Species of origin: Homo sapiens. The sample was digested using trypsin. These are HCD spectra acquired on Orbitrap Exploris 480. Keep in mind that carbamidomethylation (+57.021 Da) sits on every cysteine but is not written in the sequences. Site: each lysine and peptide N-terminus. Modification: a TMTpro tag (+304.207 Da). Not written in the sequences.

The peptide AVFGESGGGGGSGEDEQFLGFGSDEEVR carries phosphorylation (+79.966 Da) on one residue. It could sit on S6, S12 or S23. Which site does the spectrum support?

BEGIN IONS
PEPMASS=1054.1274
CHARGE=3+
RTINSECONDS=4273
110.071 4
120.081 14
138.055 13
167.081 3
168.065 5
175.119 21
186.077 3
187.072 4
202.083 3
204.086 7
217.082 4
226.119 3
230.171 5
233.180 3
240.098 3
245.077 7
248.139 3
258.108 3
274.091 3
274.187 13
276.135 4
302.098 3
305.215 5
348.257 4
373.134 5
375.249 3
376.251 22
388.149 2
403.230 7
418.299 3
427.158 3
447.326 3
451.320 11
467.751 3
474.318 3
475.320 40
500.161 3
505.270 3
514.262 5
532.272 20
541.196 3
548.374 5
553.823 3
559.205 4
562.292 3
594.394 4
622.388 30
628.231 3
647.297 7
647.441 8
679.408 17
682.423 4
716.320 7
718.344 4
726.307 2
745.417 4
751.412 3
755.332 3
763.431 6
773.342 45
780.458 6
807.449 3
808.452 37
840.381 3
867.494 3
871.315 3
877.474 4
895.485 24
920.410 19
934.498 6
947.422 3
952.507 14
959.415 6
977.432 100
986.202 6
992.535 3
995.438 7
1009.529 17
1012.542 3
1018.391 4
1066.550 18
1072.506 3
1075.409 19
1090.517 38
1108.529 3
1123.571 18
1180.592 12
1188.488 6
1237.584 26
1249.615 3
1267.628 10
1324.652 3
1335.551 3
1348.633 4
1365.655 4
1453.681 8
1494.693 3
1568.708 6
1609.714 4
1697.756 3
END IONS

The modification resides on S23; written in full, AVFGESGGGGGSGEDEQFLGFGS(+79.97)DEEVR. ion(s): y9 at 1075.409, b12 at 1267.628 and b14 at 1453.681 | fits: S23 | does not fit: S12. Modification at S23 explains b6 at 895.485, y9 at 1075.409 and b10 at 1123.571; modification at S6 does not.

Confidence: very strong
Identified fragments: y9-H3PO4 = 977.432, y7-H3PO4 = 773.342, b2 = 475.320, y10-H3PO4 = 1090.517, b5 = 808.452, b3 = 622.388, y11-H3PO4 = 1237.584, b6 = 895.485, b1 = 376.251, y1 = 175.119, y4 = 532.272, y8-H3PO4 = 920.410, y9 = 1075.409, b10 = 1123.571, b9 = 1066.550, b8 = 1009.529, b4 = 679.408, b7 = 952.507, imm F = 120.081, y2 = 274.187, b11 = 1180.592, b12 = 1267.628, b14 = 1453.681, y5 = 647.297, int ED = 245.077, y6-H3PO4 = 716.320, y3 = 403.230, b15 = 1568.708, a5 = 780.458, b7-H2O = 934.498, y10 = 1188.488, int DEQ = 373.134, intact tag = 305.215, y4-H2O = 514.262, y14-H3PO4 = 1609.714, y12-H3PO4 = 1365.655, y8 = 1018.391, a3 = 594.394, int ES = 217.082, b6-H2O = 877.474, int QF = 276.135, int GE = 187.072, a1 = 348.257, int QF-CO = 248.139, a6 = 867.494, int GED = 302.098, b13 = 1324.652, b12-H2O = 1249.615, b16 = 1697.756, int EQ = 258.108, int EQ-H2O = 240.098, int SGG = 202.083, a2 = 447.326, y7-H2O++ = 427.158, y13-H3PO4 = 1494.693, y11 = 1335.551, y7 = 871.315